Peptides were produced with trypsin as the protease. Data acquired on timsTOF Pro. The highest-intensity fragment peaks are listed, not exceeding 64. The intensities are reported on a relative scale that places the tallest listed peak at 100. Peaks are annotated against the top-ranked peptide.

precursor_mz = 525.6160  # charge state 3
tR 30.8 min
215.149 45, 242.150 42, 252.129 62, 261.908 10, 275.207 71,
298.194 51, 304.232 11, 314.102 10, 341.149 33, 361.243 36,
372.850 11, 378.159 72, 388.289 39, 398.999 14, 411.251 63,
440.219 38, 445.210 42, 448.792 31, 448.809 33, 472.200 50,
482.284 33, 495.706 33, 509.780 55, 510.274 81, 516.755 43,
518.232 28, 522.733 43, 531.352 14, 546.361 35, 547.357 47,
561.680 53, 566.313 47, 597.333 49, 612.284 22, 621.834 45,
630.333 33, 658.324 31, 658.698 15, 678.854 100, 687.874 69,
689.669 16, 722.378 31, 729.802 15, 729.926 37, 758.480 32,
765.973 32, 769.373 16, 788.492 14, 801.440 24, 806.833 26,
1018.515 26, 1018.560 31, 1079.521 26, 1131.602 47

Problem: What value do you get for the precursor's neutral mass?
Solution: Computed: 1573.826 Da. Method: (m/z − 1.00728) × 3.

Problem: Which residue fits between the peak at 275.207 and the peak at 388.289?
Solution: The distance between the peaks is 113.082, which fits the residue mass of leucine or isoleucine (L/I), 113.084.

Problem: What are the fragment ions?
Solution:
- y(2), 275.21
- y(3), 388.29
- internal DQLN[+0.9840], 472.20
- y(9)²⁺, 509.78
- y(5), 546.36
- y(10)²⁺, 566.31
- y(11)-NH3²⁺, 621.83
- y(11)²⁺, 630.33
- y(12)-H2O²⁺, 678.85
- y(7), 788.49
- y(9), 1018.56

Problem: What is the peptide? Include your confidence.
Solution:
1. SLDQLN[+0.9840]DELGTLKK (high, 90%)

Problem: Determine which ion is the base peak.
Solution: m/z: 678.854 | Ion: y(12)-H2O²⁺ | Description: the last 12 residues (DQLNDELGTLKK), charge 2+ after loss of water